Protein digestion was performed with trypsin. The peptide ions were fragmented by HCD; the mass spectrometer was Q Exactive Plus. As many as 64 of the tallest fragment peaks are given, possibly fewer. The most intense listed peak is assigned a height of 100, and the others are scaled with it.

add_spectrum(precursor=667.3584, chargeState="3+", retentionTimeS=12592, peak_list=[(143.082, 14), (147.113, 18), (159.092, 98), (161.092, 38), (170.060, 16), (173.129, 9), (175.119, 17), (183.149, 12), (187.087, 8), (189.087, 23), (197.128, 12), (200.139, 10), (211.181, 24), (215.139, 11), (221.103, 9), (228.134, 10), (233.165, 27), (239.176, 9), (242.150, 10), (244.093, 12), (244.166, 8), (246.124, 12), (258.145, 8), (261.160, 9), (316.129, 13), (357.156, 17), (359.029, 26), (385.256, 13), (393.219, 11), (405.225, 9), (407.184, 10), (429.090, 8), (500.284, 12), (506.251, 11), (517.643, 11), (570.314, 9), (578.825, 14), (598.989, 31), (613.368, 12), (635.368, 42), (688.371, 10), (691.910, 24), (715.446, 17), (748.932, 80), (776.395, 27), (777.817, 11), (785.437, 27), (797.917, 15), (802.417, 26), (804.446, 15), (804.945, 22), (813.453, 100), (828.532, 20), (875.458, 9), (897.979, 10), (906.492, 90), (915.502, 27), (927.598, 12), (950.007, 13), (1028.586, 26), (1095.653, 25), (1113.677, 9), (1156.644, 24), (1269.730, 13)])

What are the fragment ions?
147.113  y_1 +K
688.371  y_5
802.417  y_6 +N
915.502  y_7 +L
1028.586  y_8 +L
1156.644  y_9 +Q
578.825  y_9++
1269.730  y_10 +L
635.368  y_10++
691.910  y_11++ +L
748.932  y_12++ +N
813.453  y_13++ +E
906.492  y_14++ +W
950.007  y_15++ +S
189.087  b_2 +TS
258.145  y_2-NH3
570.314  y_9-NH3++
804.446  y_13-H2O++
804.945  y_13-NH3++
897.979  y_14-NH3++
357.156  b_3-H2O
161.092  a_2
200.139  int. NL-CO
228.134  int. NL
242.150  int. LQ
244.093  int. EN
316.129  int. WE
159.092  W immonium

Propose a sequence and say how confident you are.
{"TSWENLLQLLNQREQK": "almost certain, 99%"}

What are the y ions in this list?
y1, y5, y6, y7, y8, y9, y10, y11, y12, y13, y14 and y15.

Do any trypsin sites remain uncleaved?
Count: 1. Location: after R13.